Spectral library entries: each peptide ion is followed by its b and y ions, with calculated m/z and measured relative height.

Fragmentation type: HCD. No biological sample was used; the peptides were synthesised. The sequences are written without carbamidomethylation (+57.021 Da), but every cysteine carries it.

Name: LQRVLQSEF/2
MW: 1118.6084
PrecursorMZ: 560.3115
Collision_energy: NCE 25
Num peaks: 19
166.086 58 y1
242.150 13 b2
295.129 9 y2
369.735 17 b6++
382.161 19 y3
398.251 13 b3
413.251 18 b7++
477.772 46 b8++
497.319 15 b4
503.769 2 y8++
510.219 14 y4
610.404 43 b5
623.304 5 y5
722.372 2 y6
738.462 100 b6
825.494 43 b7
878.473 17 y7
954.537 90 b8
1006.532 7 y8

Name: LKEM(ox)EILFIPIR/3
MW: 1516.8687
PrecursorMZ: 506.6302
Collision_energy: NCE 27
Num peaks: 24
175.119 6 y1
193.132 11 y3++
242.186 2 b2
249.674 3 y4++
288.203 3 y2
323.208 1 y5++
324.157 3 b5++
371.229 1 b3
379.750 2 y6++
380.699 7 b6++
385.256 100 y3
437.241 3 b7++
498.340 29 y4
510.775 3 b8++
518.264 1 b4
638.852 1 y10++
645.408 63 y5
647.307 16 b5
702.900 1 y11++
758.492 20 y6
760.391 28 b6
873.475 19 b7
1020.543 22 b8
1133.627 1 b9

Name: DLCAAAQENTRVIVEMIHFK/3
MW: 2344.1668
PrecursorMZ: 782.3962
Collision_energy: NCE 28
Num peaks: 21
147.113 38 y1
229.118 70 b2
294.181 15 y2
389.149 63 b3
431.240 31 y3
460.186 31 b4
531.223 26 b5
544.324 31 y4
602.260 7 b6
615.780 12 b11++
675.365 13 y5
686.892 7 y11++
804.407 9 y6
808.435 16 y13++
872.464 58 y14++
903.476 25 y7
907.983 78 y15++
943.501 100 y16++
979.020 94 y17++
1016.560 8 y8
1059.035 46 y18++

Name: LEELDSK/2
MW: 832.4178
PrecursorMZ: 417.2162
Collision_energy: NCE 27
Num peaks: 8
147.113 42 y1
234.145 44 y2
243.134 44 b2
349.172 16 y3
372.177 10 b3
462.256 20 y4
591.298 100 y5
720.341 73 y6